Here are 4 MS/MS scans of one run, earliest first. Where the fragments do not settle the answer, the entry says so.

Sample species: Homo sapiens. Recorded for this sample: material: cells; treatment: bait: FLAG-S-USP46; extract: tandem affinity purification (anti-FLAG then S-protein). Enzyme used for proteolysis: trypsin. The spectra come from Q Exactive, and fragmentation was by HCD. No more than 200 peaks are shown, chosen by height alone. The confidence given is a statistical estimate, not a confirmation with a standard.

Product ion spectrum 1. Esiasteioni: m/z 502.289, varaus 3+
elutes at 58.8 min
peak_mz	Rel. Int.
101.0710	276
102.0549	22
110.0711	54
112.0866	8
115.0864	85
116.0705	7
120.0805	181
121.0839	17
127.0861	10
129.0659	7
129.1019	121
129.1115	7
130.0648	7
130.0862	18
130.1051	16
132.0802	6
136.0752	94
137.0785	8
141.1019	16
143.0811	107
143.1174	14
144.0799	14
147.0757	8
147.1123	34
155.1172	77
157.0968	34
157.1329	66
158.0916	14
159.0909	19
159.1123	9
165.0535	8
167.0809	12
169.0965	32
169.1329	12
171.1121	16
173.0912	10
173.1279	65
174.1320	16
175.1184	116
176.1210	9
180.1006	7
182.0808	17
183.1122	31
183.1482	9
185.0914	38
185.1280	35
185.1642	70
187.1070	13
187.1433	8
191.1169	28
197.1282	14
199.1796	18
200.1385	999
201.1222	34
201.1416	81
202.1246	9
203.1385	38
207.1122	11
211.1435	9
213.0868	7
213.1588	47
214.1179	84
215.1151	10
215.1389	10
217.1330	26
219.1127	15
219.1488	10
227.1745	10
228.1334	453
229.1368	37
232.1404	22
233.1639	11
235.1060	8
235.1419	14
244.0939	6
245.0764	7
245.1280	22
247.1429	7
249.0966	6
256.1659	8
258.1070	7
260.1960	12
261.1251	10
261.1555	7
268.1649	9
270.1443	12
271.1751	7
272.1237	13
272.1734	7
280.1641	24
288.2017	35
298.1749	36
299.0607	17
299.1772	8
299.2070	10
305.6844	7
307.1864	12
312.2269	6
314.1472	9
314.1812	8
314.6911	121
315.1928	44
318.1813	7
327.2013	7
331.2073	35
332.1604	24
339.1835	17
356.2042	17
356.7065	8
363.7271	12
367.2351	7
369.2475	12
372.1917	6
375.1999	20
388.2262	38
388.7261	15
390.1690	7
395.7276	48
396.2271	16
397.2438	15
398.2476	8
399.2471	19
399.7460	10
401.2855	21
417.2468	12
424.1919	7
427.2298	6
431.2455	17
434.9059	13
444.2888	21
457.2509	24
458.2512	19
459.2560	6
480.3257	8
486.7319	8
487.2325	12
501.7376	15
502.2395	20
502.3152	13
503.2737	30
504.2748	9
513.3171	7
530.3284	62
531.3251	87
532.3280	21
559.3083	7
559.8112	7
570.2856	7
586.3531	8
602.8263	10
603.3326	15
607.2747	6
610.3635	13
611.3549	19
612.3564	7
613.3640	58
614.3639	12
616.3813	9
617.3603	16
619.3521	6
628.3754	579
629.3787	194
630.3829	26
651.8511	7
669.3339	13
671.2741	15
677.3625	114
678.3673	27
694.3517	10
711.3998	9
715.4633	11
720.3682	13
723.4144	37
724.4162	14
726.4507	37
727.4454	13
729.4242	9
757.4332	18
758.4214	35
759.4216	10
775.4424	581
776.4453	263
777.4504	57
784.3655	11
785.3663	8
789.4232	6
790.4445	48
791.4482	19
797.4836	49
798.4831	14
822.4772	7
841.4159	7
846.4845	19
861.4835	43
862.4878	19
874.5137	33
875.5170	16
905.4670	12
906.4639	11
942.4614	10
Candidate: VKASNIITEC[Carbamidomethyl]KLK as its M+1 isotope
Chance of being right: 25%
Not ruled out: -
What each peak is: 102.0549 Imm-E, 129.1019 y1-18, 130.0862 y1-17, 141.1019 b3-18^2, 147.1123 y1, 211.1435 b2-17, 260.1960 y2, 299.2070 b3, 307.1864 b6^2, 339.1835 y5^2, 363.7271 b7^2, 603.3326 y10^2, 613.3640 b6, 614.3639 b6+i, 677.3625 y5, 678.3673 y5+i, 726.4507 b7

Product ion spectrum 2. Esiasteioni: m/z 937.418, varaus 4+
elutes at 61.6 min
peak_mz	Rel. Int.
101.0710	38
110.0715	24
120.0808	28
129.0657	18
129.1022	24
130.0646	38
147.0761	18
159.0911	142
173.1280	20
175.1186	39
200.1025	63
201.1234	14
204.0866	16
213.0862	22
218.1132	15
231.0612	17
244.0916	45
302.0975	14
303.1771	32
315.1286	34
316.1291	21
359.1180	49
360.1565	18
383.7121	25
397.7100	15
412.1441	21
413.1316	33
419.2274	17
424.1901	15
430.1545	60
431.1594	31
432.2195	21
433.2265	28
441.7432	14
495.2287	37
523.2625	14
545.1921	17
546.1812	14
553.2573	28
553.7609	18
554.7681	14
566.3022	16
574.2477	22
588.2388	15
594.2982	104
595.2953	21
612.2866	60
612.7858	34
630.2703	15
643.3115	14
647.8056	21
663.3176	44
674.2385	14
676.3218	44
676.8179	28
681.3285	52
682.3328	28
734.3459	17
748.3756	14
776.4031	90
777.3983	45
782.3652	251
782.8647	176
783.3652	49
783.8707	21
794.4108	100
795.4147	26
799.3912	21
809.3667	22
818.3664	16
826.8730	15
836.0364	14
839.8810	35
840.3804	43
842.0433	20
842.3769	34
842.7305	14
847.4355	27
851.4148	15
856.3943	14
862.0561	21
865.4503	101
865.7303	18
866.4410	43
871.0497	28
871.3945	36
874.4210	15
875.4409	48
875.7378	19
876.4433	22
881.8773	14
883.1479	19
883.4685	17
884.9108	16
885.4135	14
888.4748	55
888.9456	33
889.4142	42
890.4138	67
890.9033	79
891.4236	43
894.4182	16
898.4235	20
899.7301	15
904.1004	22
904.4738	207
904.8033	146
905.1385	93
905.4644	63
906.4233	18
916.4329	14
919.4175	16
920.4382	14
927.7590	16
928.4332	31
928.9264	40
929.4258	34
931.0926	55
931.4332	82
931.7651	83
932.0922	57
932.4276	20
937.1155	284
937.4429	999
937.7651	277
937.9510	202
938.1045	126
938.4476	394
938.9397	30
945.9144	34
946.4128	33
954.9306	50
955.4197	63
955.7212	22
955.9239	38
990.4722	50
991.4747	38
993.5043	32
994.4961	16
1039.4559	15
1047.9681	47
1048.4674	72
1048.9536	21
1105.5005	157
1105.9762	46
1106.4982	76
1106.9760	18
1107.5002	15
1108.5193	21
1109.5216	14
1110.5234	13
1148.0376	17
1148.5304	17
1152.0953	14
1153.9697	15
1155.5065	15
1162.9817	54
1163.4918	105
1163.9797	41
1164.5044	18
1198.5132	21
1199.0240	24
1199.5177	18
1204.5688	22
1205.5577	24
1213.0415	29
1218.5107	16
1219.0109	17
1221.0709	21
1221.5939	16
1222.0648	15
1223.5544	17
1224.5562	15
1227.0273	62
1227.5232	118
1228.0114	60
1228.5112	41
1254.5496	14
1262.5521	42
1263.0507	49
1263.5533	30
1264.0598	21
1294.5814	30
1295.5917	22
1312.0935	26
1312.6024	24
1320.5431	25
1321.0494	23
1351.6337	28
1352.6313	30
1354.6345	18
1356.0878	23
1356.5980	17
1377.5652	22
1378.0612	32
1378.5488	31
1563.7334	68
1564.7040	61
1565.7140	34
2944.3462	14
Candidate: ASAGHAVSIAQDDAGADDWETDPDFVN[Deamidated]DVSEKEQR
Chance of being right: 99%
Not ruled out: -
PTMs: deamidation on N27 | Molecular formula: C156H232N44O64 | Explained intensity: 44% | Backbone bonds with an ion: 26 of 34 | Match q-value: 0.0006
What each peak is: 101.0710 Imm-Q, 110.0715 Imm-H, 120.0808 Imm-F, 129.0657 int AG, 159.0911 Imm-W, 173.1280 int SI-28, 175.1186 y1, 200.1025 int AQ, 201.1234 int SI, 213.0862 int DP, 231.0612 int DD, 244.0916 int QD, 302.0975 int DDA, 303.1771 y2, 315.1286 int AQD, 316.1291 int WE, 359.1180 int QDD, 360.1565 int PDF, 397.7100 b9^2, 424.1901 b5, 430.1545 int AQDD, 431.1594 int AQDD+i, 432.2195 y3, 433.2265 b10^2, 495.2287 b6, 546.1812 int DDWE, 553.2573 y9^2, 553.7609 y9^2+i, 566.3022 a7, 574.2477 int PDFVN[Deamidated], 594.2982 b7, 612.2866 b13^2, 612.7858 b13^2+i, 647.8056 b14^2, 663.3176 b8-18, 676.3218 b15^2, 676.8179 b15^2+i, 681.3285 b8, 682.3328 b8+i, 776.4031 y6, 782.3652 y13^2, 782.8647 y13^2+i, 783.3652 y13^2+2i, 783.8707 y13^2+3i, 794.4108 b9, 795.4147 b9+i, 826.8730 b18^2, 839.8810 y14^2, 840.3804 y14^2+i, 842.0433 y22^3, 842.3769 y22^3+i, 847.4355 b10-18, 865.4503 b10, 875.4409 y7, 876.4433 y7+i, 881.8773 y15-17^2, 890.4138 y15^2, 945.9144 y16-18^2, 946.4128 y16-18^2+i, 954.9306 y16^2, 990.4722 y8, 991.4747 y8+i, 993.5043 b11, 1039.4559 y17-17^2, 1047.9681 y17^2, 1048.4674 y17^2+i, 1105.5005 y9, 1106.4982 y9+i, 1107.5002 y9+2i, 1108.5193 b12, 1109.5216 b12+i, 1110.5234 b12+2i, 1153.9697 y19-18^2, 1162.9817 y19^2, 1163.4918 y19^2+i, 1198.5132 b24^2, 1199.0240 b24^2+i, 1199.5177 b24^2+2i, 1204.5688 y10, 1205.5577 b13-18, 1218.5107 y21-17^2, 1219.0109 y21-17^2+i, 1223.5544 b13, 1224.5562 b13+i, 1227.0273 y21^2, 1227.5232 y21^2+i, 1262.5521 y22^2, 1263.0507 y22^2+i, 1263.5533 y22^2+2i, 1264.0598 y22^2+3i, 1294.5814 b14, 1295.5917 b14+i, 1351.6337 b15, 1352.6313 b15+i, 1377.5652 y24^2, 1378.0612 y24^2+i, 1563.7334 y13

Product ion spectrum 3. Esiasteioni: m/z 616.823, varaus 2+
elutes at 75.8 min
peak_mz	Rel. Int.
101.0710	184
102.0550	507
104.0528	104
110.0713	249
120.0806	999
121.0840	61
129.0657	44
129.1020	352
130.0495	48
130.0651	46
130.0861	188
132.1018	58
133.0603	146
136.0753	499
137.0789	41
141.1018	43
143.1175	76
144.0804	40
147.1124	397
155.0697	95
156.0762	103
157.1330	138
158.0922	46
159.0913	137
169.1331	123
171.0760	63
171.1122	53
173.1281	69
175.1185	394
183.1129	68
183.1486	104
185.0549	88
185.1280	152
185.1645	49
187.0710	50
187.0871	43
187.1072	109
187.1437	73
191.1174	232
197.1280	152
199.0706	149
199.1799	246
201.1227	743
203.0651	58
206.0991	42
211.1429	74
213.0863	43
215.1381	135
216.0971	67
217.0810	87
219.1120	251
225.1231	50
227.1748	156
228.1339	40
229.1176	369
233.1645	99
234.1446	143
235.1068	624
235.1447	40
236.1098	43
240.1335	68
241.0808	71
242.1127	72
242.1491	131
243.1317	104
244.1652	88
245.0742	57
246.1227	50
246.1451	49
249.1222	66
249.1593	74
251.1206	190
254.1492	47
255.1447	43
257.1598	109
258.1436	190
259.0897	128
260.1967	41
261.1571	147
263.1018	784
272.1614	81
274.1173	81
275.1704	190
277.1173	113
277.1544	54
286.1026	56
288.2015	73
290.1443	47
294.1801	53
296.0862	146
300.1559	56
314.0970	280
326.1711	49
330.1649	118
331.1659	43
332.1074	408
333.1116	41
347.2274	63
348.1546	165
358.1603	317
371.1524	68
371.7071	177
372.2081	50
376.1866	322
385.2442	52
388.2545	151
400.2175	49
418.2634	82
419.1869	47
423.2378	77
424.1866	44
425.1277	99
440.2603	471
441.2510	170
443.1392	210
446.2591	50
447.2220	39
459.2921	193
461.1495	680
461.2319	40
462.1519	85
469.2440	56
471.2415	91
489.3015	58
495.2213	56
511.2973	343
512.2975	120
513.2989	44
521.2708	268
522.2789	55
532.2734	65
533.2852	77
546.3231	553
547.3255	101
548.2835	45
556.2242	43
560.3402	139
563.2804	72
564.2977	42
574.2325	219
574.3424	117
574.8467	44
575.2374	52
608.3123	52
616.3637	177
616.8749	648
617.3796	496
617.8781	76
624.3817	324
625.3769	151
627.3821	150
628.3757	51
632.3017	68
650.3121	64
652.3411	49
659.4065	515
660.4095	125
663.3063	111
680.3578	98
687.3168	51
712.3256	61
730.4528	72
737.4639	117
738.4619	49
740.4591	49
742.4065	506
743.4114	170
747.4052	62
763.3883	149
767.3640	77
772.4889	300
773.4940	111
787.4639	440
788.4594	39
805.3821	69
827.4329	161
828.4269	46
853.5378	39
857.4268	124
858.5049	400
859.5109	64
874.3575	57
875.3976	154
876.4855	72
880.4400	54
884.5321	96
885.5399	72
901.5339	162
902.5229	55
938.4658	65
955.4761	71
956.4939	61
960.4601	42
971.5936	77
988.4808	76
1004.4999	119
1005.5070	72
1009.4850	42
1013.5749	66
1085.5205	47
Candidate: [Formyl]-SSEELLSALQK
Chance of being right: 90%
Not ruled out: -
PTMs: formylation on the N-terminus | Molecular formula: C52H89N13O21 | Explained intensity: 24% | Backbone bonds with an ion: 9 of 10 | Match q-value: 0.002
What each peak is: 101.0710 Imm-Q, 102.0550 Imm-E, 129.1020 y1-18, 130.0861 y1-17, 147.1124 y1, 185.0549 b2-18, 203.0651 b2, 254.1492 int LSA-18, 257.1598 y2-18, 258.1436 y2-17, 272.1614 int LSA, 275.1704 y2, 314.0970 b3-18, 332.1074 b3, 333.1116 b3+i, 385.2442 int LLSA, 388.2545 y3, 400.2175 int SALQ, 443.1392 b4-18, 459.2921 y4, 461.1495 b4, 462.1519 b4+i, 546.3231 y5, 547.3255 y5+i, 556.2242 b5-18, 574.2325 b5, 575.2374 b5+i, 608.3123 parent-17^2, 659.4065 y6, 660.4095 y6+i, 687.3168 b6, 772.4889 y7, 773.4940 y7+i, 901.5339 y8

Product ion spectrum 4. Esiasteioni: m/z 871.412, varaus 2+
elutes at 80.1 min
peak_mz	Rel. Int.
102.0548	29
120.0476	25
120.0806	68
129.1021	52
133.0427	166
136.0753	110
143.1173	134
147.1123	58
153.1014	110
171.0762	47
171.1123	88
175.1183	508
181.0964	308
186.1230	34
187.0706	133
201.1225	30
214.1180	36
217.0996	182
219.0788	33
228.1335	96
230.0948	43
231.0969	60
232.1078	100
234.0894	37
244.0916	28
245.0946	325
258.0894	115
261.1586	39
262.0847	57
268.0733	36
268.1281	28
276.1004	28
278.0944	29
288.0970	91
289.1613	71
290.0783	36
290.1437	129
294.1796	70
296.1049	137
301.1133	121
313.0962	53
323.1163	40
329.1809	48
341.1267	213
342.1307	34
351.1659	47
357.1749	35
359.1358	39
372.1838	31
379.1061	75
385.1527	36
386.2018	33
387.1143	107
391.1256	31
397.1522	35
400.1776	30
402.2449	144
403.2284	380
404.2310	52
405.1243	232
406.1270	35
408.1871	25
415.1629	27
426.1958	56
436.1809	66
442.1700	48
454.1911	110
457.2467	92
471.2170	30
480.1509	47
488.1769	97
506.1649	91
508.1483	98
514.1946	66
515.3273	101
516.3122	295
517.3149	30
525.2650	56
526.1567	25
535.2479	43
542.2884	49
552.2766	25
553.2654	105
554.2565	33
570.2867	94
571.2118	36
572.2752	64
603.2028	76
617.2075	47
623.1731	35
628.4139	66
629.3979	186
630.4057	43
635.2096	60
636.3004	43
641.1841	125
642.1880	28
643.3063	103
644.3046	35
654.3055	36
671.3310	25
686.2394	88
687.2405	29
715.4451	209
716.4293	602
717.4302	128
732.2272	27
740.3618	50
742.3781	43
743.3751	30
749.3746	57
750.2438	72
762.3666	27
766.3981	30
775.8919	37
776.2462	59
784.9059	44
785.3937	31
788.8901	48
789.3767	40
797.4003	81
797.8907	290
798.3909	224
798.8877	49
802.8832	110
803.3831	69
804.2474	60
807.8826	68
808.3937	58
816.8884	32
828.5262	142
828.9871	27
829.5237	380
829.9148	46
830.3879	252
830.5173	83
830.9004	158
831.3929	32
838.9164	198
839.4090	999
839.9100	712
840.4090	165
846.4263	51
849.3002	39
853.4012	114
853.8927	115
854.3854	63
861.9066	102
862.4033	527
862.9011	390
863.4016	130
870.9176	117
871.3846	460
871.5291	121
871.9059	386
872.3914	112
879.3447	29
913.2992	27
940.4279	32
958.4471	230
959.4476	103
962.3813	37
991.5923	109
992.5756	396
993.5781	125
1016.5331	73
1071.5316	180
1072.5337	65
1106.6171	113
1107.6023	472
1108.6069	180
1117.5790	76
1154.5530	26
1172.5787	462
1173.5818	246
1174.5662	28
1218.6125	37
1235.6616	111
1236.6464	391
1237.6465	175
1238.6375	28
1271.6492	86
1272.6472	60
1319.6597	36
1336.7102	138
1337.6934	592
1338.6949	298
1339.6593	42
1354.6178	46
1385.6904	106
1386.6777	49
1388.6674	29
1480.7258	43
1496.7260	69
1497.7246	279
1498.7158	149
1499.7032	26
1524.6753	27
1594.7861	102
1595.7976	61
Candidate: M[Oxidation]PC[Carbamidomethyl]TEDYLSLILN[Deamidated]R
Chance of being right: 98%
Not ruled out: -
PTMs: oxidation on M1, carbamidomethylation on C3 and deamidation on N13 | Molecular formula: C74H120N18O26S2 | Explained intensity: 52% | Backbone bonds with an ion: 13 of 13 | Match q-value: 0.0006
What each peak is: 102.0548 Imm-E, 120.0476 a1, 133.0427 Imm-C(cam), 136.0753 Imm-Y, 175.1183 y1, 181.0964 b2-64, 201.1225 int LS, 217.0996 a2, 230.0948 int PC[Carbamidomethyl]-28, 231.0969 int TE, 234.0894 int C[Carbamidomethyl]T-28, 245.0946 b2, 258.0894 int PC[Carbamidomethyl], 262.0847 int C[Carbamidomethyl]T, 290.1437 y2, 341.1267 b3-64, 342.1307 b3-64+i, 359.1358 int PC[Carbamidomethyl]T, 386.2018 y3-17, 387.1143 b3-18, 391.1256 int C[Carbamidomethyl]TE, 403.2284 y3, 404.2310 y3+i, 405.1243 b3, 406.1270 b3+i, 488.1769 int PC[Carbamidomethyl]TE, 516.3122 y4, 517.3149 y4+i, 603.2028 int PC[Carbamidomethyl]TED, 617.2075 b5-18, 629.3979 y5, 630.4057 y5+i, 635.2096 b5, 686.2394 b6-64, 687.2405 b6-64+i, 716.4293 y6, 717.4302 y6+i, 732.2272 b6-18, 740.3618 y12-18^2, 750.2438 b6, 788.8901 y13-18^2, 789.3767 y13-17^2, 797.8907 y13^2, 798.3909 y13^2+i, 798.8877 y13^2+2i, 839.4090 parent-64^2, 839.9100 parent-64^2+i, 840.4090 parent-64^2+2i, 862.4033 parent-18^2, 862.9011 parent-18^2+i, 863.4016 parent-18^2+2i, 913.2992 b7, 992.5756 y8, 993.5781 y8+i, 1107.6023 y9, 1108.6069 y9+i, 1236.6464 y10, 1237.6465 y10+i, 1337.6934 y11, 1338.6949 y11+i, 1388.6674 b12-64, 1497.7246 y12, 1498.7158 y12+i, 1594.7861 y13, 1595.7976 y13+i